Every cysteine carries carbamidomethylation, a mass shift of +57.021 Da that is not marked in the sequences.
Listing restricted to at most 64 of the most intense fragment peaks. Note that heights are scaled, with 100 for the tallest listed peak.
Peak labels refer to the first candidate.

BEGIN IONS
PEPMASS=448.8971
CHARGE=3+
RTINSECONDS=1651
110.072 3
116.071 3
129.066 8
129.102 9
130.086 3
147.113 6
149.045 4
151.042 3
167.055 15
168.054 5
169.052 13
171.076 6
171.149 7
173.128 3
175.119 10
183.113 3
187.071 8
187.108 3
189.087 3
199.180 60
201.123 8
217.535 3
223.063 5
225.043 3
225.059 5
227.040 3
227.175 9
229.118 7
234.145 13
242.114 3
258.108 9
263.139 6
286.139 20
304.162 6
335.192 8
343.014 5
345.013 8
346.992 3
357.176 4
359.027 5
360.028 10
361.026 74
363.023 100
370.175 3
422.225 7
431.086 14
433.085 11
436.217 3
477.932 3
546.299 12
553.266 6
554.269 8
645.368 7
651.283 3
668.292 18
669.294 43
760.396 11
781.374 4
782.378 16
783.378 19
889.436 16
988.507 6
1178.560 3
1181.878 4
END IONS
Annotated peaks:
129.066 → b2
175.119 → y1
258.108 → b3
304.162 → y2
357.176 → b4
436.217 → y6-H2O^2
546.299 → y3
645.368 → y4
760.396 → y5
781.374 → b8-H2O
889.436 → y6
988.507 → y7
First choice: AGEVVEDVK[GG]ER
Confidence in the match: 0.90
Alternatives: none
Monoisotopic mass: 1343.6681 Da; Precursor mass error: +1.0 ppm; Explained intensity: 13%; Backbone bonds with an ion: 9 of 10; Protein: protein disulfide-isomerase (A0A0F7SW28); Residues: 394-404; Stretches of unproven order: A1-G2
Probably co-isolated: IIDMSTSK/2 at m/z 447.73, with y1 147.113, b2 227.175, y2 234.145, y3 335.192, y4 422.225, y5 553.266, y6 668.292

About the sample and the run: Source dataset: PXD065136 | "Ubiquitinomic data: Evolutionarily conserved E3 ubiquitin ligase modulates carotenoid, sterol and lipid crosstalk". The sample material stems from Phaffia rhodozyma. Sample details: strain: CBS 6938; genotype: wild type; material: cells; time: 12 h culture; extract: K-ε-GG ubiquitin remnant peptide enrichment. Digestion was done with trypsin. Fragmentation by HCD; spectra measured on Q Exactive HF-X.